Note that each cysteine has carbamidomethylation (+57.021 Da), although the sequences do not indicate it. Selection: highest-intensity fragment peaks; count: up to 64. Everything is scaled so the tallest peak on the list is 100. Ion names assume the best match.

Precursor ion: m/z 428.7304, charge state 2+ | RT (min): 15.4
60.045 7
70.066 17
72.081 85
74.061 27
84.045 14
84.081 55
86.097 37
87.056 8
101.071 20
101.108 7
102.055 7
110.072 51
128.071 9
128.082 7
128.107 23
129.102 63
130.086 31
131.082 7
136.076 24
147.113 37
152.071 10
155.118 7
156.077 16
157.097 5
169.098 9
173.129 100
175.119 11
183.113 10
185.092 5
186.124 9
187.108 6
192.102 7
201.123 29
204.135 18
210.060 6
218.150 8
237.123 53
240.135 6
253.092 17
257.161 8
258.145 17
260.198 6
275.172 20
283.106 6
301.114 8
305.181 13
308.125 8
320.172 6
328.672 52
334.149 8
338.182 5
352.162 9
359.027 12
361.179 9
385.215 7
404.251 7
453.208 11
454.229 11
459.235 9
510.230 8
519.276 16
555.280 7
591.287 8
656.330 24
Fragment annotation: 60.045 [a1] | 72.081 [V immonium] | 74.061 [T immonium] | 84.081 [K-NH3 immonium] | 86.097 [L/I immonium] | 101.108 [K immonium] | 110.072 [H immonium] | 129.102 [y1-H2O] | 130.086 [y1-NH3] | 147.113 [y1] | 173.129 [a2] | 183.113 [b2-H2O] | 186.124 [y2-H2O] | 187.108 [y2-NH3] | 201.123 [b2] | 204.135 [y2] | 240.135 [int VTG-H2O] | 253.092 [int HD] | 258.145 [int VTG] | 305.181 [y3] | 320.172 [b3-H2O] | 328.672 [y6++] | 338.182 [b3] | 352.162 [int HDV] | 385.215 [y7++] | 404.251 [y4] | 453.208 [b4] | 519.276 [y5] | 656.330 [y6]
Peptide: SLHDVTGK
Assignment confidence: firm
Modified residues: none
Chemical formula: C36H61N11O13
Error: +1.4 ppm
Observed mass: 855.446 Da

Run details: The study covers Caenorhabditis elegans and Homo sapiens. Digest: trypsin. Precursors were fragmented using HCD; instrument: Q Exactive HF.